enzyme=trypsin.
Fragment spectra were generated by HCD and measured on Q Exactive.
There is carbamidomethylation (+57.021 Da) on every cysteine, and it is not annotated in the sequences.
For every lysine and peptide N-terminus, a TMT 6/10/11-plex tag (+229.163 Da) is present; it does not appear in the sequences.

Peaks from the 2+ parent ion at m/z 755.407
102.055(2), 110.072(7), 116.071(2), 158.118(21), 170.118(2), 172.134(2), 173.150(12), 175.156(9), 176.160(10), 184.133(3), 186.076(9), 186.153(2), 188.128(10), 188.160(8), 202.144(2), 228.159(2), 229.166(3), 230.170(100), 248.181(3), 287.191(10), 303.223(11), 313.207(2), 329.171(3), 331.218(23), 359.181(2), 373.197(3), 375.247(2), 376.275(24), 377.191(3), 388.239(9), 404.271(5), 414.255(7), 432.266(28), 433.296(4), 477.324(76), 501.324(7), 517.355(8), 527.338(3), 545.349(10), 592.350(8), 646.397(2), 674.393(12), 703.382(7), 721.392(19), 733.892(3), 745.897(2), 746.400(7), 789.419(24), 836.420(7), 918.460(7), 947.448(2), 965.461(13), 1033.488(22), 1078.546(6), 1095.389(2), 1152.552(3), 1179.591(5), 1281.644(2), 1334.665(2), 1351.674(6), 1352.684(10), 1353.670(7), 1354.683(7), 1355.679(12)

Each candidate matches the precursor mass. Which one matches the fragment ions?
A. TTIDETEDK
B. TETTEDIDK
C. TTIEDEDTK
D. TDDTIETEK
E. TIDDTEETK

TTIEDEDTK, candidate C. Matched b and y ions per candidate: 9 for A, 3 for B, 15 for C, 3 for D and 5 for E.

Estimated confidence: confident
Peaks accounted for:
* 102.055 = Imm-E
* 230.170 = intact tag
* 303.223 = a(1)
* 331.218 = b(1)
* 376.275 = y(1)
* 404.271 = a(2)
* 414.255 = b(2)-H2O
* 432.266 = b(2)
* 477.324 = y(2)
* 517.355 = a(3)
* 527.338 = b(3)-H2O
* 545.349 = b(3)
* 592.350 = y(3)
* 646.397 = a(4)
* 674.393 = b(4)
* 703.382 = y(4)-H2O
* 721.392 = y(4)
* 746.400 = p-H2O 2+
* 789.419 = b(5)
* 836.420 = y(5)
* 918.460 = b(6)
* 947.448 = y(6)-H2O
* 965.461 = y(6)
* 1033.488 = b(7)
* 1078.546 = y(7)
* 1179.591 = y(8)